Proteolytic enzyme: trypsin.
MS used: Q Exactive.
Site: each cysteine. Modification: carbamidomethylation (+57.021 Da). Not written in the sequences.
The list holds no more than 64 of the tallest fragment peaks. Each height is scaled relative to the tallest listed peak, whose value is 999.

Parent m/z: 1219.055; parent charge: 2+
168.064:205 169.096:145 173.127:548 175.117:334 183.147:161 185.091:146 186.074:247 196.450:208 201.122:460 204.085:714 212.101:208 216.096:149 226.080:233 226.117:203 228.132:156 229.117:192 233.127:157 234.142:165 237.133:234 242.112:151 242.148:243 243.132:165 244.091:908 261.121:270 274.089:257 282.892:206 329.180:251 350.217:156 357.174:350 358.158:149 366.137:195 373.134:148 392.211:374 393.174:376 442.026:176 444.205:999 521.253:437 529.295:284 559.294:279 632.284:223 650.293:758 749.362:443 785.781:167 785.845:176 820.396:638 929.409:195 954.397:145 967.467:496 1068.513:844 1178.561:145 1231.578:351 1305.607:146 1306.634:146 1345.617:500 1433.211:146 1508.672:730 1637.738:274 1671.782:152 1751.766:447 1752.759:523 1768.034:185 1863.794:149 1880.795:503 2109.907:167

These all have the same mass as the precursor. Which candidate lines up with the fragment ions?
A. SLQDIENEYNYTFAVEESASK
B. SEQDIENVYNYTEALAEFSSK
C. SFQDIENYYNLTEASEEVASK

A (SLQDIENEYNYTFAVEESASK). Matching the b and y ions to the spectrum gives 18 for A, 1 for B and 3 for C.

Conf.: 99%
Fragment ions: a(2) at 173.127, b(2) at 201.122, internal-QD-CO at 216.096, internal-DI at 229.117, y(2) at 234.142, internal-LQ at 242.148, internal-IE at 243.132, internal-QD at 244.091, b(3) at 329.180, internal-LQD at 357.174, internal-DIE at 358.158, internal-ENE at 373.134, y(4) at 392.211, b(4) at 444.205, y(5) at 521.253, y(6)-H2O at 632.284, y(6) at 650.293, y(7) at 749.362, y(8) at 820.396, b(8) at 929.409, y(9) at 967.467, y(10) at 1068.513, y(11) at 1231.578, y(12) at 1345.617, y(13) at 1508.672, y(14) at 1637.738, y(15) at 1751.766, y(15) 13C at 1752.759, y(16)-NH3 at 1863.794, y(16) at 1880.795